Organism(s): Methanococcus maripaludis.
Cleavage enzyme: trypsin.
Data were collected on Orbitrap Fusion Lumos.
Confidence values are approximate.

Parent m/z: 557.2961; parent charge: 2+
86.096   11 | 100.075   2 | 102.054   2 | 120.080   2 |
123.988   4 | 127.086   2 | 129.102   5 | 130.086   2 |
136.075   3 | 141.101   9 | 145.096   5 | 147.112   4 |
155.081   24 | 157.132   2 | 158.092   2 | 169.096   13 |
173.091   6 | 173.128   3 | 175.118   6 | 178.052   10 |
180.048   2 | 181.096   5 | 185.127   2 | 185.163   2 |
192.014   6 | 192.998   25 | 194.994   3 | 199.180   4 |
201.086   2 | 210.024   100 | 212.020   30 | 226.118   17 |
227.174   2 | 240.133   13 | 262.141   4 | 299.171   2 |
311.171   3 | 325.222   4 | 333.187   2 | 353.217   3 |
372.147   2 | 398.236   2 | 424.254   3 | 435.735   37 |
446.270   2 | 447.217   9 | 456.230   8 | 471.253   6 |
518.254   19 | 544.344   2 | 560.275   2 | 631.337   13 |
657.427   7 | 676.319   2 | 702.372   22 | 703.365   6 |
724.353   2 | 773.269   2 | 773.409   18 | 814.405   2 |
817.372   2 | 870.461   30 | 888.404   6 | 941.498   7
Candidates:
- ATAPAAIAGQDK [near certain]
Modifications: none
Elemental formula: C47H80N14O17
Mass error: -4.4 ppm
Explained intensity: 52%
Bond coverage: 9 of 11
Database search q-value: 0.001
Source protein: S-layer protein (slp, Q6M088)
Organism: Methanococcus maripaludis
Neutral mass: 1112.578 Da
Ions assigned:
m/z 86.096: immonium L/I
m/z 129.102: y1-H2O
m/z 130.086: y1-NH3
m/z 141.101: internal AP-CO
m/z 145.096: a2
m/z 147.112: y1
m/z 155.081: b2-H2O
m/z 157.132: internal AI-CO
m/z 169.096: internal AP
m/z 173.091: b2
m/z 185.127: internal AI
m/z 226.118: b3-H2O
m/z 240.133: internal APA
m/z 262.141: y2
m/z 311.171: internal APAA
m/z 353.217: internal PAAI
m/z 372.147: internal AGQD
m/z 424.254: internal PAAIA
m/z 435.735: y9^2
m/z 447.217: y4
m/z 471.253: y10^2
m/z 518.254: y5
m/z 631.337: y6
m/z 702.372: y7
m/z 773.409: y8
m/z 870.461: y9
m/z 941.498: y10